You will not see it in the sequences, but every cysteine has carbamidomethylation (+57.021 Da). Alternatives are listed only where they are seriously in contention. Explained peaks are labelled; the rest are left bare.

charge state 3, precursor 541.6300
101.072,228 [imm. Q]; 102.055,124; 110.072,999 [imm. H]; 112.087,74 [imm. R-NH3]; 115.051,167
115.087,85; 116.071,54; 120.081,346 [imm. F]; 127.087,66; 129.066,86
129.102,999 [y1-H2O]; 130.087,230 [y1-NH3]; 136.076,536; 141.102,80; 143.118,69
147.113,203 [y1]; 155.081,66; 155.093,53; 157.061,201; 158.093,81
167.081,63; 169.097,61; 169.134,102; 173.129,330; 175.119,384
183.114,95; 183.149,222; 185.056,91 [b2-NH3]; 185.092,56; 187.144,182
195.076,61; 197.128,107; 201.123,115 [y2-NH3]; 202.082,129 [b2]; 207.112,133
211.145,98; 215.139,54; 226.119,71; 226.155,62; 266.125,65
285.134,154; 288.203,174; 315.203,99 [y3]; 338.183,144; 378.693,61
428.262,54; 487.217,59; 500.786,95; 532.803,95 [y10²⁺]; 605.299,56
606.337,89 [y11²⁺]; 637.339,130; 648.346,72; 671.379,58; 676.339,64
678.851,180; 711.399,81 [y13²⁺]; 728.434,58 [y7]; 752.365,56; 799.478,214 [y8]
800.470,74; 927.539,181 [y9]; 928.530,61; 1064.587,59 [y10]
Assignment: SNPLFHQAASRVPAK, near certain
PTMs: none | Molecular formula: C72H115N23O20 | Precursor mass error: -0.4 ppm | Explained intensity: 45% | Cleavages seen: 8 of 14 | Protein: Disintegrin and metalloproteinase domain-containing protein 8 (ADAM8, P78325) | Taxon: Homo sapiens | Precursor neutral mass: 1621.868 Da

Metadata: Sample species: Homo sapiens. Proteolysis was carried out with trypsin. The fragments were produced by HCD.